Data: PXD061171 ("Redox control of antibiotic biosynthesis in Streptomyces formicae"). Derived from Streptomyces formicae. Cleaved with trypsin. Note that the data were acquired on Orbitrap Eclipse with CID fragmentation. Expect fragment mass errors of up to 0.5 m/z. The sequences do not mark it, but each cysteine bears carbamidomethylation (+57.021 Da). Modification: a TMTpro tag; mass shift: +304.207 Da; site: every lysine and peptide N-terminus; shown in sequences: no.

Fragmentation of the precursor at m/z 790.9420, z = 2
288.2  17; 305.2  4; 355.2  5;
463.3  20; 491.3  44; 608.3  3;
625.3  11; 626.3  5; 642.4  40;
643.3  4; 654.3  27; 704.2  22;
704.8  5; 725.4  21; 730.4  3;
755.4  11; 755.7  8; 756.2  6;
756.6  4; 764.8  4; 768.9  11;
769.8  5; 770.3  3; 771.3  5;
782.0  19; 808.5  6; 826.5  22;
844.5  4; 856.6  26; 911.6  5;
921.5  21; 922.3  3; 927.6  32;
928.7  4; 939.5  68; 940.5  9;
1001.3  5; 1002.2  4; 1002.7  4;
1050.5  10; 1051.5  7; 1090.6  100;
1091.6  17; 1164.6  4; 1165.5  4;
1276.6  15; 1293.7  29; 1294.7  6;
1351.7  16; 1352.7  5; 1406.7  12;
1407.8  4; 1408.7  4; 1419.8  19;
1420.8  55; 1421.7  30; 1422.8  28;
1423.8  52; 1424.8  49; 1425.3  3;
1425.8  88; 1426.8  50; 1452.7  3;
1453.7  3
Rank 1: WYATLPQELR
Assignment confidence: almost certain, 99%
Theoretical neutral mass: 1579.8683 Da
Precursor mass error: +0.7 ppm
Backbone bonds with an ion: 8 of 9
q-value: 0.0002
Assigned peaks:
y2 288.2
a1 463.3
b1 491.3
y5-NH3 625.3
y5 642.4
y5 M+1 643.3
b2 654.3
b3 725.4
y6 755.4
prec-H2O^2+ 782.0
b4-H2O 808.5
b4 826.5
y7 856.6
a5 911.6
b5-H2O 921.5
b5-H2O M+1 922.3
y8 927.6
y8 M+1 928.7
b5 939.5
b5 M+1 940.5
y9 1090.6
y9 M+1 1091.6
b7 1164.6
b8-NH3 1276.6
b8 1293.7
b8 M+1 1294.7
b9 1406.7
b9 M+1 1407.8